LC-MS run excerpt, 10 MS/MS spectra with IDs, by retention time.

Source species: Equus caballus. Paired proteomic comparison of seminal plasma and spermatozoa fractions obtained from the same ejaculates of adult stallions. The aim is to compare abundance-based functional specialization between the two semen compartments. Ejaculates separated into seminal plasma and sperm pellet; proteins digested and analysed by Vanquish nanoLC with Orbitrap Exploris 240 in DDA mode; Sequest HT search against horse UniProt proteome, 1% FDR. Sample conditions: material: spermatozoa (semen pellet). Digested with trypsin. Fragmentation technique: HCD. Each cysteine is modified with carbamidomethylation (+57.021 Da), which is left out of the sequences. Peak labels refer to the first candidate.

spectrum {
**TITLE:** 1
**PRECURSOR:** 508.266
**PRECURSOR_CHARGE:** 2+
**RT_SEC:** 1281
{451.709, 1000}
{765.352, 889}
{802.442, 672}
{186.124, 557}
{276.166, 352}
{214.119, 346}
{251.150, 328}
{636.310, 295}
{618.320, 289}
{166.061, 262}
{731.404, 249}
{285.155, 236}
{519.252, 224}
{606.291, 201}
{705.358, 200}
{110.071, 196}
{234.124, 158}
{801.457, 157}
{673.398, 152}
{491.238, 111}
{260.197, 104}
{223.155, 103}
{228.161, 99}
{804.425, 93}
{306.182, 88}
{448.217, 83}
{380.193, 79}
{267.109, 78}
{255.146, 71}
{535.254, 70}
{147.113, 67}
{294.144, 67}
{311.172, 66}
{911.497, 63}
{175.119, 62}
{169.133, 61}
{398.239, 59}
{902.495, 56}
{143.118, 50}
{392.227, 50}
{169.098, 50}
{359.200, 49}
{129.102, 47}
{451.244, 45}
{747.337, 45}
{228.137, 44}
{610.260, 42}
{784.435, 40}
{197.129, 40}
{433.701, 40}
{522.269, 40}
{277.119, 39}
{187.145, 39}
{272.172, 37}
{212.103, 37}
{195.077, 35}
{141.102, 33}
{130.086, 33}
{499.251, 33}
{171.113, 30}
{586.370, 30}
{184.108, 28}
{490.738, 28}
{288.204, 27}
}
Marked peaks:
147.113 → y1 +K
260.197 → y2 +L
535.254 → y4 +CD
606.291 → y5 +A
705.358 → y6 +V
804.425 → y7 +V
451.244 → y8^2 +P
212.103 → b2 +NP
311.172 → b3 +V
129.102 → y1-18
130.086 → y1-17
195.077 → b2-17
294.144 → b3-17
392.227 → b4-18
184.108 → a2
Sequence: NPVVACDLK
Conf.: 0.90
Chemical formula: C43H74N12O14S
Calculated monoisotopic mass: 1014.5168 Da
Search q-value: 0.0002
Organism: Equus caballus
Probable second peptide in the scan: NVALVAGDTR (2+), giving y1 175.119, b2 214.119, y2 276.166, b3 285.155, b4 398.239, y4 448.217, y5 519.252, y6 618.320, y7 731.404, y8 802.442

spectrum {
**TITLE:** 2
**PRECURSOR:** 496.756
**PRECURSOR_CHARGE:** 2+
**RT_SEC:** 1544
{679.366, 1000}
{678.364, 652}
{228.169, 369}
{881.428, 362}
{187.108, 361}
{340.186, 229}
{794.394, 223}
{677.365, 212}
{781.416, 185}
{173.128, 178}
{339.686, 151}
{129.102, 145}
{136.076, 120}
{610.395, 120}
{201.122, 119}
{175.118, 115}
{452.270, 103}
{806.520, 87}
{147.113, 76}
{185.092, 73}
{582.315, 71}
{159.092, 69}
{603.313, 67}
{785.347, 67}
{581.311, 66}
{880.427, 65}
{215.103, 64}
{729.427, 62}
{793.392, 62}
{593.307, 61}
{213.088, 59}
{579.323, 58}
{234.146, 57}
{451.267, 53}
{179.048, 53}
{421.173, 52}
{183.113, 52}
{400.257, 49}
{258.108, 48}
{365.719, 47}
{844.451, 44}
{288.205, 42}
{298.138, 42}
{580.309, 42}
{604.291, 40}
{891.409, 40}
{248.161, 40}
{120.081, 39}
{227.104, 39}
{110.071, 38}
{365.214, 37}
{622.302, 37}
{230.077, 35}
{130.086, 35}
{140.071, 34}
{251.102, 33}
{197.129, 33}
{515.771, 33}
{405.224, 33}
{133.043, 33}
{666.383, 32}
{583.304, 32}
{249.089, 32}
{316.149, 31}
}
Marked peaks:
175.118 → y1 +R
288.205 → y2 +L
451.267 → y3 +Y
580.309 → y4 +E
677.365 → y5 +P
201.122 → b2 +LS
316.149 → b3 +D
183.113 → b2-18
298.138 → b3-18
173.128 → a2
136.076 → Y immonium
Sequence: LSDPEYLR
Conf.: 0.90
Chemical formula: C44H69N11O15
Calculated monoisotopic mass: 991.4975 Da
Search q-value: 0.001
Organism: Equus caballus

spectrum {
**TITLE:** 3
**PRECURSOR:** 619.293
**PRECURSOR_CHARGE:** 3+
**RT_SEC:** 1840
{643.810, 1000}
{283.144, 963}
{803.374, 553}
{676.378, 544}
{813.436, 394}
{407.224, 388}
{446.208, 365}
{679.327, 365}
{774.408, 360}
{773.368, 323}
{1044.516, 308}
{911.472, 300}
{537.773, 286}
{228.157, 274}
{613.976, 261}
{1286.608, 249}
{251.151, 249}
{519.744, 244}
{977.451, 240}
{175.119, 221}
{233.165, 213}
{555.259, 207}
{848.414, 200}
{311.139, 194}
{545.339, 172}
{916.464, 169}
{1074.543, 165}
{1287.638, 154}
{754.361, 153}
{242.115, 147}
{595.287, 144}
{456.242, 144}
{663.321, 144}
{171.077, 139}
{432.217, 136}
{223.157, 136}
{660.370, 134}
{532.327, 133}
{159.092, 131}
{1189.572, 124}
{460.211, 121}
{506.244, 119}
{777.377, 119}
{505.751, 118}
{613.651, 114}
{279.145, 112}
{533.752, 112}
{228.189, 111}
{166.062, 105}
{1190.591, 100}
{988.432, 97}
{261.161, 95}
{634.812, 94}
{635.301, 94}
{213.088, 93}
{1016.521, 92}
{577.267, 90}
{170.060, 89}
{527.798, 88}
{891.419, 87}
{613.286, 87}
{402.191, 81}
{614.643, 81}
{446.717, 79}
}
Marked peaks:
175.119 → y1 +R
545.339 → y5
660.370 → y6 +D
774.408 → y7 +N
911.472 → y8 +H
456.242 → y8^2
1074.543 → y9 +Y
537.773 → y9^2
1189.572 → y10 +D
595.287 → y10^2
1286.608 → y11 +P
643.810 → y11^2
679.327 → y12^2 +A
773.368 → y14^2 +ST
311.139 → b2 +YF
634.812 → y11-18^2
635.301 → y11-17^2
283.144 → a2
613.286 → parent-18^3
213.088 → internal PD
Sequence: YFSTAPDYHNDVTGIR
Conf.: 0.99
Chemical formula: C83H118N22O27
Calculated monoisotopic mass: 1854.8537 Da
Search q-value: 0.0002
Organism: Equus caballus
Probable second peptide in the scan: LRGETMDLQHGSPFLR (3+), giving y4 532.327, y6 676.378, b7 803.374, y7 813.436, b9 1044.516

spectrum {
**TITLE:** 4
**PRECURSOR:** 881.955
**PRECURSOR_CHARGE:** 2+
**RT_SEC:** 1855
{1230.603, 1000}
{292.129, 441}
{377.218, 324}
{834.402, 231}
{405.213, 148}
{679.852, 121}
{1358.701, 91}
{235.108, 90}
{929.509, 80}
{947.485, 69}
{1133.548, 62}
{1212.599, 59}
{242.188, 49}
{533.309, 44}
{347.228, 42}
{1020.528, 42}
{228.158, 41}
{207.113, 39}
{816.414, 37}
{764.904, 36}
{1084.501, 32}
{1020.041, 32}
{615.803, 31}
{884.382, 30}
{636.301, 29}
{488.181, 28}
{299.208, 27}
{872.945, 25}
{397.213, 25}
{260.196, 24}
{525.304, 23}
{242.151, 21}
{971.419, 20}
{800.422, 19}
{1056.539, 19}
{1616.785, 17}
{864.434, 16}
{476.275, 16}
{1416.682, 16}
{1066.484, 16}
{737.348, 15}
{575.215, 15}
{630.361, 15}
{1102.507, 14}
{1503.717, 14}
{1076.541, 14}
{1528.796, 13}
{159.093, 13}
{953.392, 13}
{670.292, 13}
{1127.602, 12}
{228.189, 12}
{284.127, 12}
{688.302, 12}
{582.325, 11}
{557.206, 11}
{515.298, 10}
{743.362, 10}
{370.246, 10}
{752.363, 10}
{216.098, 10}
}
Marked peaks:
260.196 → y2 +LK
347.228 → y3 +S
476.275 → y4 +E
636.301 → y5 +C
737.348 → y6 +T
834.402 → y7 +P
947.485 → y8 +L
1076.541 → y9 +E
1133.548 → y10 +G
1230.603 → y11 +P
615.803 → y11^2
1358.701 → y12 +K
679.852 → y12^2
1528.796 → y14 +GL
764.904 → y14^2
800.422 → y15^2 +A
235.108 → b2 +YA
292.129 → b3 +G
405.213 → b4 +L
533.309 → b5 +K
630.361 → b6 +P
929.509 → b9 +GEL
1127.602 → b11 +PT
1416.682 → b13 +CE
1503.717 → b14 +S
752.363 → b14^2
1616.785 → b15 +L
242.188 → y2-18
1212.599 → y11-18
515.298 → b5-18
743.362 → b14-18^2
207.113 → a2
377.218 → a4
872.945 → parent-18^2
242.151 → internal AGL
299.208 → internal GLK
370.246 → internal AGLK
488.181 → internal PTCE
575.215 → internal PTCES
688.302 → internal PTCESL
Sequence: YAGLKPGELPTCESLK
Conf.: 0.99
Chemical formula: C78H127N19O25S
Calculated monoisotopic mass: 1761.8971 Da
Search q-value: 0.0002
Organism: Equus caballus

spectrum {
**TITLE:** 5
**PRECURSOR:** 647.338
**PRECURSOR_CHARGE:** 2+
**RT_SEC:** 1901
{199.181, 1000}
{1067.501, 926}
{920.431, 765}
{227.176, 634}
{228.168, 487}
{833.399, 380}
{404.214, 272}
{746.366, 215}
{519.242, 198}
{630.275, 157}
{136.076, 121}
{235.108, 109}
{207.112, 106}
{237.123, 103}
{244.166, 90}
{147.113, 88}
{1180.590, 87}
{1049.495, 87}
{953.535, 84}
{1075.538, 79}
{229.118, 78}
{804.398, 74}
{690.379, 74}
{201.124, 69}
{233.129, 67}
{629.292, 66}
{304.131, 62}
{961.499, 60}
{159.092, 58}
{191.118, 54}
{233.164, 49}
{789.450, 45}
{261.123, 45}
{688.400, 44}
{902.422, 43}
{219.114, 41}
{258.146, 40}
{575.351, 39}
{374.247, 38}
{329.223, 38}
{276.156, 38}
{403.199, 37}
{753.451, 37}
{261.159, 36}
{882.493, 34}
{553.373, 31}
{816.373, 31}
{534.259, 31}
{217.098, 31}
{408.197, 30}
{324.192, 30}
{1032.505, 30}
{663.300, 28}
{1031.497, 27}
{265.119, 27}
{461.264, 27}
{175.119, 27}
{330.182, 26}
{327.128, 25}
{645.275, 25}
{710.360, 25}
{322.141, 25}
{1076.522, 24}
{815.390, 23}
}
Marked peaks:
147.113 → y1 +K
276.156 → y2 +E
404.214 → y4 +GA
519.242 → y5 +D
746.366 → y7 +VQ
833.399 → y8 +S
920.431 → y9 +S
1067.501 → y10 +F
534.259 → y10^2
1180.590 → y11 +L
227.176 → b2 +LL
374.247 → b3 +F
258.146 → y2-18
629.292 → y6-18
630.275 → y6-17
815.390 → y8-18
816.373 → y8-17
408.197 → y8-18^2
902.422 → y9-18
1049.495 → y10-18
199.181 → a2
207.112 → internal FS-28
217.098 → internal FS-18
233.164 → internal LF-28
235.108 → internal FS
261.159 → internal LF
304.131 → internal FSS-18
322.141 → internal FSS
Sequence: LLFSSVQDGAEK
Conf.: 0.99
Chemical formula: C57H92N14O20
Calculated monoisotopic mass: 1292.6612 Da
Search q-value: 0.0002
Organism: Equus caballus

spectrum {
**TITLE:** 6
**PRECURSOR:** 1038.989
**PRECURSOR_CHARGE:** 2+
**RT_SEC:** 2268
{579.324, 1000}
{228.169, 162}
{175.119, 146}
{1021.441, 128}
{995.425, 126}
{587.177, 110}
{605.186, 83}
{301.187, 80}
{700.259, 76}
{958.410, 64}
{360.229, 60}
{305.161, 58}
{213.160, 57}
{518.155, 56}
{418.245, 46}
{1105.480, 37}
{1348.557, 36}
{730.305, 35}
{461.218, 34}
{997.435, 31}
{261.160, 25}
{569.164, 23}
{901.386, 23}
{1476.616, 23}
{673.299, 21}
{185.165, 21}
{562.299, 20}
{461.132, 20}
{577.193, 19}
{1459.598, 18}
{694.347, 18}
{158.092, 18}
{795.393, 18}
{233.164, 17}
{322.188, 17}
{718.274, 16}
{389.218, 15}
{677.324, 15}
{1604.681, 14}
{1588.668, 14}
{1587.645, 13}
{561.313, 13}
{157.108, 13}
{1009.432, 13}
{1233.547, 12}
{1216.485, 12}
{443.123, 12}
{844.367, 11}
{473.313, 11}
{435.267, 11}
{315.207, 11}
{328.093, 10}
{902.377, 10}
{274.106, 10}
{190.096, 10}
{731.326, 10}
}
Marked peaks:
301.187 → y3 +PGK
461.218 → y4 +C
673.299 → y6 +PD
844.367 → y8 +NG
901.386 → y9 +G
958.410 → y10 +G
1105.480 → y11 +F
1233.547 → y12 +Q
1348.557 → y13 +D
1476.616 → y14 +Q
1604.681 → y15 +Q
213.160 → b2 +VL
360.229 → b3 +F
473.313 → b4 +L
1459.598 → y14-17
1587.645 → y15-17
185.165 → a2
Sequence: VLFLQQDQFGGNGPDCPGK
Conf.: 0.90
Chemical formula: C91H137N25O29S
Calculated monoisotopic mass: 2075.9735 Da
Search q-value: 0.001
Organism: Equus caballus

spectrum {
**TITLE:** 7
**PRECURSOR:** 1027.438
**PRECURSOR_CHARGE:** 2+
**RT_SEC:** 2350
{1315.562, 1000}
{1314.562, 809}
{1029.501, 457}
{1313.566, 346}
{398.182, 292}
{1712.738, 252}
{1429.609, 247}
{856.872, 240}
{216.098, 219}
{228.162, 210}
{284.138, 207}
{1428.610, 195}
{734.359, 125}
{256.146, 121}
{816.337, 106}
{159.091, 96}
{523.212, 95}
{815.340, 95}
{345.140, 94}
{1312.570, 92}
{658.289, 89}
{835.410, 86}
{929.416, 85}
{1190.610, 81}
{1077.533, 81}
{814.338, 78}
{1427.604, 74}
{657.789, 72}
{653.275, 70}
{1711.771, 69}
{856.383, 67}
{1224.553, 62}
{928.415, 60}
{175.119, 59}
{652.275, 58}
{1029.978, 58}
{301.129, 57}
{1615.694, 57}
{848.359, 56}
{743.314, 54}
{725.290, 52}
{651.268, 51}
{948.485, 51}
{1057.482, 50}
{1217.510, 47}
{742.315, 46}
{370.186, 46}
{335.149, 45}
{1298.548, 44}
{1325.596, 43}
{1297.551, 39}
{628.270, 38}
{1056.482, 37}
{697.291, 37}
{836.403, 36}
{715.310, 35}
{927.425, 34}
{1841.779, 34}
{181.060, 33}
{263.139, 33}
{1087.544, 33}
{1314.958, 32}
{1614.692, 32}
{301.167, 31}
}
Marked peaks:
175.119 → y1 +R
335.149 → y2 +C
523.212 → y4 +GM
651.268 → y5 +Q
814.338 → y6 +Y
927.425 → y7 +L
1312.570 → y10 +PCQ
216.098 → b2 +SQ
345.140 → b3 +E
628.270 → b5 +PW
742.315 → b6 +N
725.290 → b6-17
159.091 → W immonium
Sequence: SQEPWNPCQLYQGMCR
Conf.: 0.90
Chemical formula: C86H128N26O27S3
Calculated monoisotopic mass: 2052.8604 Da
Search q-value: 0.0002
Organism: Equus caballus

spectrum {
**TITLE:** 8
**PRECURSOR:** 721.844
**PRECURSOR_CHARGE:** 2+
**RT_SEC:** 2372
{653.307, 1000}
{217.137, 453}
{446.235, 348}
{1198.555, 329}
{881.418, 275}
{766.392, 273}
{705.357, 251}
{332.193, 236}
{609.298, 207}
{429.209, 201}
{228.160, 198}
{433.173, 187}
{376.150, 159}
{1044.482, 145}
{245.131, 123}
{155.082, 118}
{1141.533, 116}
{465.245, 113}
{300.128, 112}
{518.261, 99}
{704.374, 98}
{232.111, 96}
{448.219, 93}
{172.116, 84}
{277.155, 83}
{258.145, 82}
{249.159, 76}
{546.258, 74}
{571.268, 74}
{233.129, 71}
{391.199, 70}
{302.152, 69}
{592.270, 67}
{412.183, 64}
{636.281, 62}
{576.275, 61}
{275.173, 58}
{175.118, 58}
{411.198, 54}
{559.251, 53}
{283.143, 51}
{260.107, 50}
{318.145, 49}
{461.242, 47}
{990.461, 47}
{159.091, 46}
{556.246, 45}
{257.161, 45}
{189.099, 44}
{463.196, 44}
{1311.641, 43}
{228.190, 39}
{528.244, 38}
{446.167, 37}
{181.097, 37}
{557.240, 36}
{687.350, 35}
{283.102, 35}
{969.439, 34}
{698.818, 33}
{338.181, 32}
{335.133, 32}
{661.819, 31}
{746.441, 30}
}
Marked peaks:
175.118 → y1 +R
338.181 → y2 +Y
653.307 → y5 +PMS
766.392 → y6 +I
881.418 → y7 +D
1044.482 → y8 +Y
1141.533 → y9 +P
571.268 → y9^2
1198.555 → y10 +G
1311.641 → y11 +L
245.131 → b2 +ML
302.152 → b3 +G
636.281 → y5-17
217.137 → a2
155.082 → internal GP
318.145 → internal GPY
376.150 → internal PYD
433.173 → internal GPYD
Sequence: MLGPYDIPMSYR
Conf.: 0.99
Chemical formula: C65H99N15O18S2
Calculated monoisotopic mass: 1441.6734 Da
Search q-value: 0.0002
Organism: Equus caballus

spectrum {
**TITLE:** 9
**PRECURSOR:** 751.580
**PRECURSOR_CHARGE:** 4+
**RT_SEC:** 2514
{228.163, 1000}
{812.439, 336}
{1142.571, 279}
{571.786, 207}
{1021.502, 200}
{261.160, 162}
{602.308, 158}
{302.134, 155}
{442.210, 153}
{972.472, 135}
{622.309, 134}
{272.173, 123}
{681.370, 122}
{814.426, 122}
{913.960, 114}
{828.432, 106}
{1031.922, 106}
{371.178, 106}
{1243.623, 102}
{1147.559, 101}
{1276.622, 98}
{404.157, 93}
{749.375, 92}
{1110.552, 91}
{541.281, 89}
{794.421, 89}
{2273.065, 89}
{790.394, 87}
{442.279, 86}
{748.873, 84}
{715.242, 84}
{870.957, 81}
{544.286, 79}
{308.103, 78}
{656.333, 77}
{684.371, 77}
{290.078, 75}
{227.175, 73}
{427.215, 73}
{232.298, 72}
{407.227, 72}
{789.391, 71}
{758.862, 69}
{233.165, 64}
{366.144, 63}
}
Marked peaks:
272.173 → y2 +PR
442.279 → y4 +GL
602.308 → y5 +C
812.439 → y7 +PL
972.472 → y8 +C
1031.922 → y17^2
302.134 → b3 +SVD
Sequence: SVDVPCIAVPECCPASCECPLCGLPR
Conf.: 0.90
Chemical formula: C122H199N35O41S6
Calculated monoisotopic mass: 3002.2887 Da
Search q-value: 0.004

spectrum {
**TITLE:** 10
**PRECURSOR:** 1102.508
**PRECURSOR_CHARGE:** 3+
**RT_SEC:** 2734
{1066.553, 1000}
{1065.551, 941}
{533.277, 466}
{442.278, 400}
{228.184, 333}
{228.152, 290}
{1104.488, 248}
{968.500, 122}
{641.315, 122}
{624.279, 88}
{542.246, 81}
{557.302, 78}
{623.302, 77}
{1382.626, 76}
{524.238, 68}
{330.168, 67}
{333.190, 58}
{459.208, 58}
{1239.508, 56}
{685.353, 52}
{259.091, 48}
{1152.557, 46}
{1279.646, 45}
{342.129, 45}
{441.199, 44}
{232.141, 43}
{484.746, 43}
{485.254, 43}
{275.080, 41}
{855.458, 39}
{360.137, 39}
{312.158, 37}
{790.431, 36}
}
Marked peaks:
232.141 → y2 +GR
442.278 → y4 +PL
557.302 → y5 +D
685.353 → y6 +Q
968.500 → y8 +PW
484.746 → y8^2
1065.551 → y9 +P
533.277 → y9^2
330.168 → b3 +TVE
459.208 → b4 +E
312.158 → b3-18
441.199 → b4-18
542.246 → b5-18
641.315 → b6-18
855.458 → b8-18
259.091 → internal EE
275.080 → internal CN
342.129 → internal EET-18
360.137 → internal EET
624.279 → internal PPWQD
1066.553 → y9 isotope
Sequence: TVEETVITMTCCQSNLCNVPPWQDPLGR
Conf.: 0.90
Chemical formula: C138H221N39O47S4
Calculated monoisotopic mass: 3304.4985 Da
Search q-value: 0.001
Organism: Equus caballus